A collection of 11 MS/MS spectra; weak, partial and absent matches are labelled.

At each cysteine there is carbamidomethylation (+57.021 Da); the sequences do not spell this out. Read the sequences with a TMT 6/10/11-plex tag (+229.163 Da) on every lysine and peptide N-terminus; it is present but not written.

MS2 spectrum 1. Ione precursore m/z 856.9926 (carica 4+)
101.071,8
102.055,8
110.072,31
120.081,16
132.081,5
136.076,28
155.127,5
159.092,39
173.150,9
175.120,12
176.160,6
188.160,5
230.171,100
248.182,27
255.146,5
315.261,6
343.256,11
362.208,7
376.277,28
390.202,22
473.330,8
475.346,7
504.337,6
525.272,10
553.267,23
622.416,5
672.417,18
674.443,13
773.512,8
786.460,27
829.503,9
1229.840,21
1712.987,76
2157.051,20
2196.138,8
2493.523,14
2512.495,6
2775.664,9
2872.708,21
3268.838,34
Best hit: CYPPGQPEKFSAFLDKVVGLQK
Posterior probability: 90%
Formula: C148[13C]16H258N32[15N]4O40S
Error: +0.4 ppm
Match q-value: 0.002
Protein's organism: Homo sapiens
Explained peaks: 376.28 -> y1 +K; 504.34 -> y2 +Q; 674.44 -> y4 +GL; 773.51 -> y5 +V; 1229.84 -> y7 +KV; 2493.52 -> y16; 2775.66 -> y19 +PGQ; 2872.71 -> y20 +P; 390.20 -> b1 +C; 553.27 -> b2 +Y; 2196.14 -> b15; 362.21 -> a1; 525.27 -> a2; 1712.99 -> parent^2+; 101.07 -> imm(Q); 102.06 -> imm(E); 120.08 -> imm(F); 136.08 -> imm(Y); 230.17 -> intact tag

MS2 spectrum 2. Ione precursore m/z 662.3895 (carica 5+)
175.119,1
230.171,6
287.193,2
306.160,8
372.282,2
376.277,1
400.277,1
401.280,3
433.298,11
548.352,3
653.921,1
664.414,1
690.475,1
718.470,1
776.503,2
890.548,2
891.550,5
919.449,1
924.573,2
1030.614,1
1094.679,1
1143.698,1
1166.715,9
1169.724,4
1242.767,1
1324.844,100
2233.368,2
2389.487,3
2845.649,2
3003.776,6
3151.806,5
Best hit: MKPNTLVLGFKKDWLQADMR
Posterior probability: 90%
Formula: C140[13C]16H255N33[15N]4O36S2
Error: -0.3 ppm
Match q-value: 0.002
Protein's organism: Homo sapiens
Explained peaks: 175.12 -> y1 +R; 306.16 -> y2 +M; 919.45 -> y7; 718.47 -> b2 +MK; 1030.61 -> b5 +PNT; 1143.70 -> b6 +L; 1242.77 -> b7 +V; 2389.49 -> b13; 690.48 -> a2; 230.17 -> intact tag

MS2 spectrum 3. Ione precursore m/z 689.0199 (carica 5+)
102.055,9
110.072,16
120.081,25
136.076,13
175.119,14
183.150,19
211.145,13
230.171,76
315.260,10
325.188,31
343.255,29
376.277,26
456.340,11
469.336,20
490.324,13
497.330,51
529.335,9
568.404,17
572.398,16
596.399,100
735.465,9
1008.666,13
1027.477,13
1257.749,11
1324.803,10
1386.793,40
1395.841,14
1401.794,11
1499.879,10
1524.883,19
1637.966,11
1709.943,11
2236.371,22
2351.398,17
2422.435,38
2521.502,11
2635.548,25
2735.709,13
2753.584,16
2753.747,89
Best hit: GPIVPLNVADQKLLEASTQFQKK
Posterior probability: 99%
Formula: C146[13C]16H270N34[15N]4O42
Error: +1.5 ppm
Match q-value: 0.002
Protein's organism: Homo sapiens
Explained peaks: 376.28 -> y1 +K; 1008.67 -> y4 +FQK; 1324.80 -> y7 +STQ; 1395.84 -> y8 +A; 1524.88 -> y9 +E; 1637.97 -> y10 +L; 2236.37 -> y13 +QKL; 2351.40 -> y14 +D; 2422.44 -> y15 +A; 2521.50 -> y16 +V; 2635.55 -> y17 +N; 497.33 -> b3 +GPI; 596.40 -> b4 +V; 469.34 -> a3; 568.40 -> a4; 183.15 -> internal-PI-28; 211.15 -> internal-PI; 325.19 -> internal-PLN; 102.06 -> imm(E); 120.08 -> imm(F); 230.17 -> intact tag

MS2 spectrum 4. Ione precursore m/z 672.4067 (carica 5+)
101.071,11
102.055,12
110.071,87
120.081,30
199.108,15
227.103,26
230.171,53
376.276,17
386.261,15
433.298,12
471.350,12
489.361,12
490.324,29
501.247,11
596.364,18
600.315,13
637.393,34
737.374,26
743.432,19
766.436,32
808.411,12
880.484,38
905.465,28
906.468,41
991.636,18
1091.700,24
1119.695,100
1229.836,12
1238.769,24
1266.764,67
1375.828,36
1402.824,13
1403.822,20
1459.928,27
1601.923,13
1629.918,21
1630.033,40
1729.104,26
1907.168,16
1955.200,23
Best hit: KLYGAQFHPEVGLTENGKVILK
Posterior probability: 90%
Formula: C145[13C]16H261N33[15N]4O39
Error: -0.7 ppm
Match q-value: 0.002
Protein's organism: Homo sapiens
Explained peaks: 376.28 -> y1 +K; 489.36 -> y2 +L; 1229.84 -> y7; 1459.93 -> y9 +TE; 1630.03 -> y11 +GL; 1729.10 -> y12 +V; 1955.20 -> y14 +PE; 991.64 -> b5; 1119.70 -> b6 +Q; 1266.76 -> b7 +F; 1403.82 -> b8 +H; 1629.92 -> b10 +PE; 471.35 -> y2-18; 1091.70 -> a6; 1238.77 -> a7; 1375.83 -> a8; 1601.92 -> a10; 199.11 -> internal-PE-28; 227.10 -> internal-PE; 101.07 -> imm(Q); 102.06 -> imm(E); 110.07 -> imm(H); 120.08 -> imm(F); 230.17 -> intact tag

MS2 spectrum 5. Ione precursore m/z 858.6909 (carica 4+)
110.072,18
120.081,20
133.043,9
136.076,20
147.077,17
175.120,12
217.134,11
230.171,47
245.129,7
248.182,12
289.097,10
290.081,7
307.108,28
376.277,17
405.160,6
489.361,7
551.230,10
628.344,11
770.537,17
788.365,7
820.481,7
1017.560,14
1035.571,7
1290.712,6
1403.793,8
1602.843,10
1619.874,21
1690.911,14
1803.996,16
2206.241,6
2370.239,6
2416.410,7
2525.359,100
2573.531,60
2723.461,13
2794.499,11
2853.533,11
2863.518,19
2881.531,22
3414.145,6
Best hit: EGEQDAASLKDVFKGFDPTASPFCQ
Posterior probability: 90%
Formula: C144[13C]12H238N33[15N]3O48S
Error: +0.6 ppm
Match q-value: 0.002
Protein's organism: Homo sapiens
Explained peaks: 147.08 -> y1 +Q; 307.11 -> y2 +C; 551.23 -> y4 +PF; 788.37 -> b5; 1602.84 -> b11; 2206.24 -> b14 +VFK; 2525.36 -> b17 +GFD; 2723.46 -> b19 +PT; 2794.50 -> b20 +A; 2881.53 -> b21 +S; 289.10 -> y2-18; 290.08 -> y2-17; 2863.52 -> b21-18; 2853.53 -> a21; 217.13 -> internal-PF-28; 245.13 -> internal-PF; 405.16 -> internal-PFC; 120.08 -> imm(F); 133.04 -> imm(C(cam)); 230.17 -> intact tag

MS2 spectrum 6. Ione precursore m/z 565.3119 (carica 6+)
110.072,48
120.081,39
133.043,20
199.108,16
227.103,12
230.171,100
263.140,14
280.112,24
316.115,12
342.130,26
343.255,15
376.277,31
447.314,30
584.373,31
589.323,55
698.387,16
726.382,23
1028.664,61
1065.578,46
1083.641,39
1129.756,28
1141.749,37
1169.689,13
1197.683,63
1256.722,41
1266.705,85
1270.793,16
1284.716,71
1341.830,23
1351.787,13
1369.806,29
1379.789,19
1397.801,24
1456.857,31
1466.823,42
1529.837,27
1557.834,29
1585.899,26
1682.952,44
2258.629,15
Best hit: IMDHKNSLCFPEDAEISKHAK
Posterior probability: 99%
Formula: C138[13C]16H248N34[15N]4O42S2
Error: -0.6 ppm
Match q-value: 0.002
Protein's organism: Homo sapiens
Explained peaks: 376.28 -> y1 +K; 447.31 -> y2 +A; 584.37 -> y3 +H; 1028.66 -> y5 +SK; 1141.75 -> y6 +I; 1270.79 -> y7 +E; 1341.83 -> y8 +A; 1456.86 -> y9 +D; 1585.90 -> y10 +E; 1682.95 -> y11 +P; 343.26 -> b1 +I; 589.32 -> b3 +MD; 726.38 -> b4 +H; 1083.64 -> b5 +K; 1197.68 -> b6 +N; 1284.72 -> b7 +S; 1397.80 -> b8 +L; 1557.83 -> b9 +C; 1266.71 -> b7-18; 1379.79 -> b8-18; 698.39 -> a4; 1169.69 -> a6; 1256.72 -> a7; 1369.81 -> a8; 1529.84 -> a9; 199.11 -> internal-PE-28; 227.10 -> internal-PE; 316.12 -> internal-EDA; 342.13 -> internal-PED; 110.07 -> imm(H); 120.08 -> imm(F); 133.04 -> imm(C(cam)); 230.17 -> intact tag

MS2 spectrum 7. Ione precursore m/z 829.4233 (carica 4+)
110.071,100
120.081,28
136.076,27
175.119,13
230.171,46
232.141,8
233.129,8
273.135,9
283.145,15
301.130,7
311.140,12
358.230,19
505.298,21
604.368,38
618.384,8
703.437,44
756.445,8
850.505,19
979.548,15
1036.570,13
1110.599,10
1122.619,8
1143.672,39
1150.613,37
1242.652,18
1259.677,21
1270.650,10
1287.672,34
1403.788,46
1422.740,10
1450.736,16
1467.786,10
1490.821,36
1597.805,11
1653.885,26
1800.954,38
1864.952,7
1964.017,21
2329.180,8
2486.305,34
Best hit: QFVVFEGNHYFYSPYPTKTQTM(+15.99)R
Posterior probability: 99%
Formula: C149[13C]8H226N34[15N]2O41S
Error: +0.1 ppm
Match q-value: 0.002
Protein's organism: Homo sapiens
Explained peaks: 175.12 -> y1 +R; 1467.79 -> y10; 1864.95 -> y13 +FYS; 358.23 -> b1 +Q; 505.30 -> b2 +F; 604.37 -> b3 +V; 703.44 -> b4 +V; 850.51 -> b5 +F; 979.55 -> b6 +E; 1036.57 -> b7 +G; 1150.61 -> b8 +N; 1287.67 -> b9 +H; 1450.74 -> b10 +Y; 1597.81 -> b11 +F; 1143.67 -> y8-64; 1403.79 -> y10-64; 1490.82 -> y11-64; 1653.89 -> y12-64; 1800.95 -> y13-64; 1964.02 -> y14-64; 1270.65 -> b9-17; 1122.62 -> a8; 1259.68 -> a9; 1422.74 -> a10; 273.14 -> internal-HY-28; 283.15 -> internal-YF-28; 301.13 -> internal-HY; 311.14 -> internal-YF; 110.07 -> imm(H); 120.08 -> imm(F); 136.08 -> imm(Y); 230.17 -> intact tag

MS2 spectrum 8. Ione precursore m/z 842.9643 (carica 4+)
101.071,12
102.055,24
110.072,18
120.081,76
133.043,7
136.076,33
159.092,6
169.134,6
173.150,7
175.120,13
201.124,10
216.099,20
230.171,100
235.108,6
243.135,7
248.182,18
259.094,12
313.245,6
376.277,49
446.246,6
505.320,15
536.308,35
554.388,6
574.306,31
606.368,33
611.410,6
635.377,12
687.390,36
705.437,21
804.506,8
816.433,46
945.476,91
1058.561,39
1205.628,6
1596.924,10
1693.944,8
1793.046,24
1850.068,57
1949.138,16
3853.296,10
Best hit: SEQLEELFSQVGPVKQCFVVTEK
Posterior probability: 99%
Formula: C143[13C]12H249N32[15N]3O45S
Error: -0.7 ppm
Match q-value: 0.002
Protein's organism: Homo sapiens
Explained peaks: 376.28 -> y1 +K; 505.32 -> y2 +E; 606.37 -> y3 +T; 705.44 -> y4 +V; 804.51 -> y5 +V; 1596.92 -> y9; 1793.05 -> y11 +PV; 1850.07 -> y12 +G; 1949.14 -> y13 +V; 446.25 -> b2 +SE; 574.31 -> b3 +Q; 687.39 -> b4 +L; 816.43 -> b5 +E; 945.48 -> b6 +E; 1058.56 -> b7 +L; 1205.63 -> b8 +F; 201.12 -> internal-VT; 216.10 -> internal-SQ; 235.11 -> internal-FS; 243.14 -> internal-LE; 259.09 -> internal-EE; 554.39 -> internal-PVK; 611.41 -> internal-GPVK; 101.07 -> imm(Q); 102.06 -> imm(E); 120.08 -> imm(F); 133.04 -> imm(C(cam)); 230.17 -> intact tag

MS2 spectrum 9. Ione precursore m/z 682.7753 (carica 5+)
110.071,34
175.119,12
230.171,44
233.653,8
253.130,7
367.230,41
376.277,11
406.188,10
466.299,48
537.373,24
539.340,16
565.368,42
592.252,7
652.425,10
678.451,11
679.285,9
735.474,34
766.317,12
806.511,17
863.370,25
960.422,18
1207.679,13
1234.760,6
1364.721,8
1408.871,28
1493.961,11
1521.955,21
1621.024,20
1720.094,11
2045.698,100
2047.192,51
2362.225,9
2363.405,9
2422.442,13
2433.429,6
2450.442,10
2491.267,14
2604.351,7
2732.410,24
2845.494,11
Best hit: HVVLGAIENKVESKGNSPPSSGEACR
Posterior probability: 99%
Formula: C137[13C]12H248N39[15N]3O46S
Error: +0.3 ppm
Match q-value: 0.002
Protein's organism: Homo sapiens
Explained peaks: 175.12 -> y1 +R; 406.19 -> y3 +AC; 592.25 -> y5 +GE; 679.29 -> y6 +S; 766.32 -> y7 +S; 863.37 -> y8 +P; 960.42 -> y9 +P; 2362.23 -> y18; 2491.27 -> y19 +E; 2604.35 -> y20 +I; 2732.41 -> y22 +GA; 2845.49 -> y23 +L; 367.23 -> b1 +H; 466.30 -> b2 +V; 233.65 -> b2^2+; 565.37 -> b3 +V; 678.45 -> b4 +L; 735.47 -> b5 +G; 806.51 -> b6 +A; 2363.41 -> b16; 2450.44 -> b17 +S; 2433.43 -> b17-17; 537.37 -> a3; 2422.44 -> a17; 110.07 -> imm(H); 230.17 -> intact tag

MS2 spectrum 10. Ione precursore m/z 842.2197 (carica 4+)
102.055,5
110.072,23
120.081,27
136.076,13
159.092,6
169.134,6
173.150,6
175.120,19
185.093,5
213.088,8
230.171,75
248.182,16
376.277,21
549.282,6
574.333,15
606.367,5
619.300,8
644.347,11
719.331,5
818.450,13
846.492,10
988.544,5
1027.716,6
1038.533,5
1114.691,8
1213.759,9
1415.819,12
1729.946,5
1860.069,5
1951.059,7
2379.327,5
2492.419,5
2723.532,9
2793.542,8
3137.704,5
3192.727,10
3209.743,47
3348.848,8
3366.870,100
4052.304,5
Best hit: EGLDKLVSDANEQYKLVSDTIGQR
Posterior probability: 90%
Formula: C138[13C]12H248N35[15N]3O48
Error: +1.5 ppm
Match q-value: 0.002
Protein's organism: Homo sapiens
Explained peaks: 175.12 -> y1 +R; 574.33 -> y5; 988.54 -> y9; 1951.06 -> y15; 644.35 -> b4; 1114.69 -> b6 +KL; 1213.76 -> b7 +V; 1415.82 -> b9 +SD; 1729.95 -> b12 +ANE; 102.06 -> imm(E); 136.08 -> imm(Y); 230.17 -> intact tag

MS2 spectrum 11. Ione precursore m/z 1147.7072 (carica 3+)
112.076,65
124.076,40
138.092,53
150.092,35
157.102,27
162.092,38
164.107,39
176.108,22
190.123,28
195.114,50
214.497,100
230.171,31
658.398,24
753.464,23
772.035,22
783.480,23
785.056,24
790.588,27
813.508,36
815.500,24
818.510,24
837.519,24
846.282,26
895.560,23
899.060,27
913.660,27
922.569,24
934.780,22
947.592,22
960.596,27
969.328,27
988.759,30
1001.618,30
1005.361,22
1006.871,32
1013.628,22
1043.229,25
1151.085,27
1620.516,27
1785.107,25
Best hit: unidentified

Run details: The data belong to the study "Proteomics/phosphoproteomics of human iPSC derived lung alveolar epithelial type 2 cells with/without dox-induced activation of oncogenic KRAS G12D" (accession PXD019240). The sample comes from Homo sapiens. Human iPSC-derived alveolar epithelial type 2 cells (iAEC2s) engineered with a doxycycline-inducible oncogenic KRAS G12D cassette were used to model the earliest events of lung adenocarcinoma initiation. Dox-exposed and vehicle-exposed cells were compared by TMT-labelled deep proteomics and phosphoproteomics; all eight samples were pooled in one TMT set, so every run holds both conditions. Enzymatic digestion was performed using trypsin. Which instrument? Q Exactive HF-X. Multiply charged fragments may be listed at their singly charged m/z, since the data were charge-deconvoluted.